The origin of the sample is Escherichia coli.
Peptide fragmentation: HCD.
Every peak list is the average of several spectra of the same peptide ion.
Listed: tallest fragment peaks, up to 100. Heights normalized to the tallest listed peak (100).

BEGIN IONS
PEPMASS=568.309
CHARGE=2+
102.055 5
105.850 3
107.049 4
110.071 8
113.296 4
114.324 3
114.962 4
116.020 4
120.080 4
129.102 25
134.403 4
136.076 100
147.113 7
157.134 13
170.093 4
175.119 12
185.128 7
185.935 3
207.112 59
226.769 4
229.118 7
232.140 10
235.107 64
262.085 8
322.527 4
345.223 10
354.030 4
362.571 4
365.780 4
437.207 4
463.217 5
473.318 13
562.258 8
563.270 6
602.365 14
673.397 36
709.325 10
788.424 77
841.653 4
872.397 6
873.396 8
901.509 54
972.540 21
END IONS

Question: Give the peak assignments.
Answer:
mz,ion
175.119,y1
232.140,y2
345.223,y3
473.318,y4
602.365,y5
673.397,y6
788.424,y7
901.509,y8
972.540,y9
235.107,b2
463.217,b4
207.112,a2
157.134,int(AI-CO)
185.128,int(AI)
229.118,int(ID)
102.055,immonium E
136.076,immonium Y

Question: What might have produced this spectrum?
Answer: YAIDAEKIGR 99%

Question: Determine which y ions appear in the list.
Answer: y1, y2, y3, y4, y5, y6, y7, y8 and y9.

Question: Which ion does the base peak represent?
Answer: The signal at m/z 136.076 corresponds to immonium Y, namely the immonium ion of tyrosine.